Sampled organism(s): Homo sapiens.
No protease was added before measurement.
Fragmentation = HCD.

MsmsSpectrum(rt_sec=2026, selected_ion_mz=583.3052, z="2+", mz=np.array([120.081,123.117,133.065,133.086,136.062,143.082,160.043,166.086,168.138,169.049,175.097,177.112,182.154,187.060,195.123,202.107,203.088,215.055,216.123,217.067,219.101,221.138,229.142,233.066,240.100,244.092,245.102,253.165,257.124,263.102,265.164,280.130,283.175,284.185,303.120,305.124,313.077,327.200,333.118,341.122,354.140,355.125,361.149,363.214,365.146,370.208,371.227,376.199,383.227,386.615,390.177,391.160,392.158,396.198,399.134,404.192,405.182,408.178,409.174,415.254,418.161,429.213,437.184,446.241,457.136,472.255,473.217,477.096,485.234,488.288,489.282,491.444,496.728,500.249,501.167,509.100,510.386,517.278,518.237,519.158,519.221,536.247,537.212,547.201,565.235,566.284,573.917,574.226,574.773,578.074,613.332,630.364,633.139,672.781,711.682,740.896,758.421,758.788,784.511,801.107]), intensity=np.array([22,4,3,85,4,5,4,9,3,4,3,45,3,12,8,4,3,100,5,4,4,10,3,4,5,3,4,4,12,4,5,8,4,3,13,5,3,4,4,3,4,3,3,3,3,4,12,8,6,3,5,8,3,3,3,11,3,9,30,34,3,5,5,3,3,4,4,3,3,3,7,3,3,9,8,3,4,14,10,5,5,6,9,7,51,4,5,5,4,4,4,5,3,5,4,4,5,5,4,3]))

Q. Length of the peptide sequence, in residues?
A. Peptide length = 10 residues.

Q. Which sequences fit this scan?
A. AANFLLQQNF
Confidence: very high

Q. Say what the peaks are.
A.
| m/z | ion |
|---|---|
| 120.081 | imm F |
| 143.082 | b2 |
| 166.086 | y1 |
| 240.100 | b3-NH3 |
| 257.124 | b3 |
| 263.102 | y2-NH3 |
| 280.130 | y2 |
| 376.199 | a4 |
| 390.177 | y3-H2O |
| 391.160 | y3-NH3 |
| 392.158 | y3-NH3+i |
| 404.192 | b4 |
| 489.282 | a5 |
| 500.249 | b5-NH3 |
| 517.278 | b5 |
| 518.237 | y4-H2O |
| 519.221 | y4-NH3 |
| 536.247 | y4 |
| 613.332 | b6-NH3 |
| 630.364 | b6 |
| 758.421 | b7 |

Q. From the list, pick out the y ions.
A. y1, y2 and y4.

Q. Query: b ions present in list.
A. b2, b3, b4, b5, b6 and b7.

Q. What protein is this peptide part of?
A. UV excision repair protein RAD23 homolog B (RAD23B, P54727), residues 397 to 406.